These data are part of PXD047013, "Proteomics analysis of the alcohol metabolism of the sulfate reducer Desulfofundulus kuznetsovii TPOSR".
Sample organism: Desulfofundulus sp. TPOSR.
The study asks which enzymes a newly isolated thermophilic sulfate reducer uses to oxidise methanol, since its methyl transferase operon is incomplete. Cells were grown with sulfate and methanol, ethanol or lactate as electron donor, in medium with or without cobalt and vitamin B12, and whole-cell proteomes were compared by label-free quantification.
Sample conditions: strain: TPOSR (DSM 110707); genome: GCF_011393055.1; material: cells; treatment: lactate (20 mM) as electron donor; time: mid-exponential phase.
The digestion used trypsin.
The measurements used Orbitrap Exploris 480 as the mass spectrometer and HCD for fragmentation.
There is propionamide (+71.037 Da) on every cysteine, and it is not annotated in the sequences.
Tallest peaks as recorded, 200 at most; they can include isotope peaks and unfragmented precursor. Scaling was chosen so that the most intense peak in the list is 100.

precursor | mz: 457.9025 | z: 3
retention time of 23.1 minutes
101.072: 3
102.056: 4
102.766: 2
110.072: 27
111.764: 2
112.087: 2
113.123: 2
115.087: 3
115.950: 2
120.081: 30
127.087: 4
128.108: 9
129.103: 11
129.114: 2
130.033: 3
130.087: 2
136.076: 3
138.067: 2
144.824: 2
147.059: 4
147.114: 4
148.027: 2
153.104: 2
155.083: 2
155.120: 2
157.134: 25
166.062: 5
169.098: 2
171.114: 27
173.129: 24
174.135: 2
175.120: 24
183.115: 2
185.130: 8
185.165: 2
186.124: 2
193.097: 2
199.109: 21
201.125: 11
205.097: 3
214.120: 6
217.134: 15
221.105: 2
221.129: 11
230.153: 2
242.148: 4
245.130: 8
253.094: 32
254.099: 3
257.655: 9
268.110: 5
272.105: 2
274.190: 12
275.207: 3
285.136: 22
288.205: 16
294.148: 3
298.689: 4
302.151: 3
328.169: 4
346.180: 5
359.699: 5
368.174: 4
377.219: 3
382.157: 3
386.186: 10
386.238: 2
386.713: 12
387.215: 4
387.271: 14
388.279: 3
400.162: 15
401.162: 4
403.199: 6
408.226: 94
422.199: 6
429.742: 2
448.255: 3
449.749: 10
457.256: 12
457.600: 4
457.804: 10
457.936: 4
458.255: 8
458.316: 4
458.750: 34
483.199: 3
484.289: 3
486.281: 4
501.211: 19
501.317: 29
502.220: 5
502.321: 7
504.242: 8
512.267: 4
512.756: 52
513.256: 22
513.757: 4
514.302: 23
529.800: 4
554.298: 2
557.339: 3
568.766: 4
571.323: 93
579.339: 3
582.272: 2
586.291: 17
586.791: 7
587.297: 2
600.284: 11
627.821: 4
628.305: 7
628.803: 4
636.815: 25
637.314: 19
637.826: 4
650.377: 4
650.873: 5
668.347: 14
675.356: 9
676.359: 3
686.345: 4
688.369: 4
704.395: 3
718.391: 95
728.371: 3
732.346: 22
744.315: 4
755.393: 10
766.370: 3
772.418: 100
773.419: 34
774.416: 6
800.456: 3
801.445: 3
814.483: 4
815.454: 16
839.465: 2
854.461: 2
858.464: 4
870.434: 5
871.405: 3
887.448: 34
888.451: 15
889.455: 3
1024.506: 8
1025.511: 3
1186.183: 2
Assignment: VTFHDPCNLVR
Reliability: 99%
Other contenders: none close
Modified residues: only the fixed ones
Theoretical neutral mass: 1370.6765 Da
Matched intensity: 42%
Cleavages seen: 9 of 10
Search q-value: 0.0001
Measured neutral mass: 1370.686 Da
Residues whose order the peaks leave open: P6-C7
Ion assignments: y1 (175.120), y2 (274.190), y3 (387.271), y4 (501.317), y6 (772.418), y6 2+ (386.713), y7 (887.448), y8 (1024.506), y8 2+ (512.756), y9 2+ (586.291), y10 2+ (636.815), b2 (201.125), b5 (600.284), y4-NH3 (484.289), y6-NH3 (755.393), y8-NH3 2+ (504.242), y10-NH3 2+ (628.305), b2-H2O (183.115), b5-H2O (582.272), a2 (173.129), prec 2+ (686.345), internal TFH-H2O (368.174), internal TFH (386.186), internal FHD (400.162), internal TFHD (501.211), imm(H) (110.072), imm(R-NH3) (112.087), imm(F) (120.081), imm(R) (129.114), a2 13C (174.135), y6 2+ 13C (387.215), internal FHD 13C (401.162), y4 13C (502.321), y8 2+ 13C (513.256), y8 2+ 13C2 (513.757), y9 2+ 13C (586.791), y9 2+ 13C2 (587.297), y10-NH3 2+ 13C (628.803), y10 2+ 13C (637.314), y6 13C (773.419), y6 13C2 (774.416), y7 13C (888.451), y7 13C2 (889.455), y8 13C (1025.511)
Apparently also in the isolation window: TPFGPELR (2+), giving b2 (199.109), y2 (288.205), b3 (346.180), b4 (403.199), y4 (514.302), y5 (571.323), y6 (718.391)